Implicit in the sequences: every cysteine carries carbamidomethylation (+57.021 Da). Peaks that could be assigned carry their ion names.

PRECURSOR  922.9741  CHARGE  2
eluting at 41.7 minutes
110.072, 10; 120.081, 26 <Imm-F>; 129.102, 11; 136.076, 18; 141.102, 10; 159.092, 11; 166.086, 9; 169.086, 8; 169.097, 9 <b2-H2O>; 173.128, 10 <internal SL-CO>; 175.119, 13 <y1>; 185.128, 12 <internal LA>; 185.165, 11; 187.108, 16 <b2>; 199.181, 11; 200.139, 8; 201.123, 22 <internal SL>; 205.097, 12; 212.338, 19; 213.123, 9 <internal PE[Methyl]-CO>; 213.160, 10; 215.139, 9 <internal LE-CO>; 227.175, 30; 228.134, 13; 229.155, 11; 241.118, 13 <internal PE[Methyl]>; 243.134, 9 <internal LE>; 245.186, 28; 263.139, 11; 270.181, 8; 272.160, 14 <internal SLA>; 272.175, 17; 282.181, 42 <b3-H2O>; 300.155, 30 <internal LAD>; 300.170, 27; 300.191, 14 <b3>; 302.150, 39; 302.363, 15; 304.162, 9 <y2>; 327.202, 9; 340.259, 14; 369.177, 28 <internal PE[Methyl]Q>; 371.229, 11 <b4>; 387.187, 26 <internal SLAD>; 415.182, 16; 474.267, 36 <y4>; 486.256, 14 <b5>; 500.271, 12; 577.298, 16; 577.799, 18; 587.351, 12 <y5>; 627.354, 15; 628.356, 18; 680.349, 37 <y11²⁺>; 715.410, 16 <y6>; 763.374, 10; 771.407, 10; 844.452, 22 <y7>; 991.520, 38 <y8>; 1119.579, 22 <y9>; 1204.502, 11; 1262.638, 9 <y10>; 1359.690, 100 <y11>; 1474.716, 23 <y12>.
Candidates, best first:
* VSLADPE[Methyl]QFEQIGLER, 0.90
Chemical formula: C81H129N21O28
Monoisotopic mass: 1843.9316 Da
Error: +1.1 ppm
Matched intensity: 57%
Cleavages seen: 13 of 15
Observed mass: 1843.934 Da

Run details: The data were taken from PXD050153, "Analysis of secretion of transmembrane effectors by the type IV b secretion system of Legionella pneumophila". The sample is from Legionella pneumophila. The proteins had been digested by trypsin. For these measurements the instrument was Q Exactive and fragmentation was done by HCD.